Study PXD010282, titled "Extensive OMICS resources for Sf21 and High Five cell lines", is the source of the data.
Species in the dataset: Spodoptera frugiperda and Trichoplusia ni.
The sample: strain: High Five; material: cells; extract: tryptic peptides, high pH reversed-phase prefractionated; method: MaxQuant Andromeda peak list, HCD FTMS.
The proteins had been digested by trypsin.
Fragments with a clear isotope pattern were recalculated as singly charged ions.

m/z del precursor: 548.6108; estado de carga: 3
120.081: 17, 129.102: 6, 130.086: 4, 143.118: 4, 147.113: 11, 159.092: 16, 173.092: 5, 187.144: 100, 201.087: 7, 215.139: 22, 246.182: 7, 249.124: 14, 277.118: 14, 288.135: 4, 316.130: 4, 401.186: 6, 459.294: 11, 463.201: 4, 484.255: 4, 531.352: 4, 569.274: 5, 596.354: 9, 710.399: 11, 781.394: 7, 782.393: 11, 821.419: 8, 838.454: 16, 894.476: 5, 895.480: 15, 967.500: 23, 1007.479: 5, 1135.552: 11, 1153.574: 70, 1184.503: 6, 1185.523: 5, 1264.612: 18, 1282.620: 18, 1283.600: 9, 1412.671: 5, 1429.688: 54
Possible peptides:
#1 TLFEWEQNHGGVVK (prob. 99%)
Mods: none; Elemental formula: C75H110N20O22; Calculated monoisotopic mass: 1642.8104 Da; Mass error: +0.1 ppm; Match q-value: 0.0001
Marked peaks: 147.113 is y1 +K, 246.182 is y2 +V, 459.294 is y5 +GGV, 596.354 is y6 +H, 710.399 is y7 +N, 838.454 is y8 +Q, 967.500 is y9 +E, 484.255 is y9^2, 1153.574 is y10 +W, 1282.620 is y11 +E, 1429.688 is y12 +F, 215.139 is b2 +TL, 1185.523 is b9, 129.102 is y1-18, 130.086 is y1-17, 821.419 is y8-17, 1264.612 is y11-18, 1412.671 is y12-17, 187.144 is a2, 249.124 is internal FE-28, 277.118 is internal FE, 288.135 is internal EW-28, 316.130 is internal EW, 463.201 is internal FEW, 120.081 is imm(F), 159.092 is imm(W)